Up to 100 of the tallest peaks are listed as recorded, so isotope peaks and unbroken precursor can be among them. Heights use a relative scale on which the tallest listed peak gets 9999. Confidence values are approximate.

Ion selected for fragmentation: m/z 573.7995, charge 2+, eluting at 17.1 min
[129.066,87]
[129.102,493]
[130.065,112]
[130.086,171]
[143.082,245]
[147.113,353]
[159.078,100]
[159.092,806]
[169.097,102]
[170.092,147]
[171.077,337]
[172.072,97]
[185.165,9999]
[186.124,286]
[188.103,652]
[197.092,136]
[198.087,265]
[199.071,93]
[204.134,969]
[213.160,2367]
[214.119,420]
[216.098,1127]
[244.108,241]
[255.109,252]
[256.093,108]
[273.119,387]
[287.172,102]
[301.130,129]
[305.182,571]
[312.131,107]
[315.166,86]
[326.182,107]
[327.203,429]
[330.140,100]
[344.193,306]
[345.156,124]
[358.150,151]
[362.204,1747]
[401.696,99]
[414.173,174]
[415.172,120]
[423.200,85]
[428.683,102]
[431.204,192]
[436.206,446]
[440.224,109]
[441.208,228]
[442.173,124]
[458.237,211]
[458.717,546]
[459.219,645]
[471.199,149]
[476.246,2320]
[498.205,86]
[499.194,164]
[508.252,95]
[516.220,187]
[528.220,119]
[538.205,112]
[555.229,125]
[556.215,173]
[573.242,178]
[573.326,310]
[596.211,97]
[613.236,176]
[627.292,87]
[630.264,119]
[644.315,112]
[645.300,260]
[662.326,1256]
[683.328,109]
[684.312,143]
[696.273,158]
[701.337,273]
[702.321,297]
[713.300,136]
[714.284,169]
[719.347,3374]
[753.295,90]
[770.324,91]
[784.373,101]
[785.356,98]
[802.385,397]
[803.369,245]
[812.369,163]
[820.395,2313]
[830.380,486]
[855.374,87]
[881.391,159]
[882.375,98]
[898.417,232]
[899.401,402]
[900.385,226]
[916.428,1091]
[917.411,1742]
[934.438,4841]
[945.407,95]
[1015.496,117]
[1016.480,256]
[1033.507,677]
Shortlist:
* LVNTGWNGTGK: very high, 99%
Elemental formula: C50H79N15O16; Monoisotopic mass: 1145.5829 Da; Precursor mass error: +1.3 ppm; Cleavages seen: 10 of 10; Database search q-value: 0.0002; Measured neutral mass: 1145.584 Da; Cleavage: one end was not made by the enzyme; Residues the ladder does not order: none
Identified fragments:
147.113 → y(1) +K
204.134 → y(2) +G
305.182 → y(3) +T
362.204 → y(4) +G
476.246 → y(5) +N
662.326 → y(6) +W
719.347 → y(7) +G
820.395 → y(8) +T
934.438 → y(9) +N
1033.507 → y(10) +V
213.160 → b(2) +LV
327.203 → b(3) +N
129.102 → y(1)-H2O
130.086 → y(1)-NH3
186.124 → y(2)-H2O
287.172 → y(3)-H2O
344.193 → y(4)-H2O
458.237 → y(5)-H2O
459.219 → y(5)-NH3
644.315 → y(6)-H2O
645.300 → y(6)-NH3
701.337 → y(7)-H2O
702.321 → y(7)-NH3
802.385 → y(8)-H2O
803.369 → y(8)-NH3
401.696 → y(8)-H2O(2+)
916.428 → y(9)-H2O
917.411 → y(9)-NH3
458.717 → y(9)-H2O(2+)
1015.496 → y(10)-H2O
1016.480 → y(10)-NH3
508.252 → y(10)-H2O(2+)
185.165 → a(2)
159.078 → internal TG
172.072 → internal NG
188.103 → internal NT-CO
198.087 → internal NT-H2O
214.119 → internal VN
216.098 → internal NT
244.108 → internal GW
255.109 → internal NTG-H2O
273.119 → internal NTG
301.130 → internal WN
315.166 → internal VNT
330.140 → internal NGTG
345.156 → internal TGW
358.150 → internal GWN
415.172 → internal GWNG
159.092 → immonium W

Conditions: The proteins had been digested by trypsin. The fragmentation method was HCD.